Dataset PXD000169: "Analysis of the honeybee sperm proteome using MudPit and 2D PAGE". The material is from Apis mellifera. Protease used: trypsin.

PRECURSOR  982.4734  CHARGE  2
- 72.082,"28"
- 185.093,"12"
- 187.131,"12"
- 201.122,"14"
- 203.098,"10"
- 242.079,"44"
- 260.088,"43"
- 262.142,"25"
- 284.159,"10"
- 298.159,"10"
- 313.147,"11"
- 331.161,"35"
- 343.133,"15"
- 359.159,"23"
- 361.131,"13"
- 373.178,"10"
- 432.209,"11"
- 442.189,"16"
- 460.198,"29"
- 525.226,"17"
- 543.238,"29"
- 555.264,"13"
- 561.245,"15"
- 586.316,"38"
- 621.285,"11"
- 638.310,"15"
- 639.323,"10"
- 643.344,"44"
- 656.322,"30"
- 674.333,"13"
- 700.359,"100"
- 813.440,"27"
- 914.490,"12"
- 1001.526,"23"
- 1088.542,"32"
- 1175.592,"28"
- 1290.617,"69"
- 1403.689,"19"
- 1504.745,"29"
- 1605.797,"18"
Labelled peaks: y2 +DK at 262.142, y5 +PNI at 586.316, y6 +G at 643.344, y7 +G at 700.359, y8 +I at 813.440, y9 +T at 914.490, y10 +S at 1001.526, y11 +S at 1088.542, y12 +S at 1175.592, y13 +D at 1290.617, y14 +I at 1403.689, y15 +T at 1504.745, y16 +T at 1605.797, b3 +GSD at 260.088, b4 +V at 359.159, b5 +T at 460.198, b6 +T at 561.245, b7 +I at 674.333, b3-H2O at 242.079, b5-H2O at 442.189, b6-H2O at 543.238, b7-H2O at 656.322, a4 at 331.161, a5 at 432.209, TT-H2O internal at 185.093, VT internal at 201.122, TT internal at 203.098, Imm-V at 72.082
Shortlist:
1. GSDVTTIDSSSTIGGPNIDK (prob. 99%)
Modifications: none
Molecular formula: C80H134N22O35
Explained intensity: 85%
Backbone bonds with an ion: 14 of 19
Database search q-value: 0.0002